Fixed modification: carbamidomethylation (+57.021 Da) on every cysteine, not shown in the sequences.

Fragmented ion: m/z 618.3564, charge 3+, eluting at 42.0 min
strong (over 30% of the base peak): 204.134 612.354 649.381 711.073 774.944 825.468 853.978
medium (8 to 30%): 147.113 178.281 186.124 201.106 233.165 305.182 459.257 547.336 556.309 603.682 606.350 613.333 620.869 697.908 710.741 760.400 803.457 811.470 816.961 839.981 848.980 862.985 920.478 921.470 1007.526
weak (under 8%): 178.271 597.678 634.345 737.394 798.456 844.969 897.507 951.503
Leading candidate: RTPWRGILLFGPPGTGK
Confidence: very high, 99%
Not ruled out: none close
Modifications: none
Elemental formula: C87H137N25O20
Cleavages seen: 9 of 16
Observed mass: 1852.047 Da
Order taken from the database: P3-L9, P13-G14
Fragment ions: 147.113 = y1 | 186.124 = y2-H2O | 204.134 = y2 | 305.182 = y3 | 459.257 = y5 | 547.336 = b9++ | 556.309 = y6 | 612.354 = precursor-H2O+++ | 613.333 = y7 | 620.869 = b10++ | 649.381 = b11++ | 697.908 = b12++ | 760.400 = y8 | 774.944 = b14++ | 798.456 = y15++ | 816.961 = b15-NH3++ | 825.468 = b15++ | 839.981 = y16-H2O++ | 844.969 = b16-H2O++ | 848.980 = y16++ | 853.978 = b16++

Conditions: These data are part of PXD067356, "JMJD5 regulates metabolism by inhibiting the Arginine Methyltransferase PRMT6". Species in the dataset: Homo sapiens and Mus musculus. The sample: genotype: JMJD5 wild type. The peptides result from digestion with trypsin. Data were collected with HCD fragmentation on Orbitrap Fusion Lumos.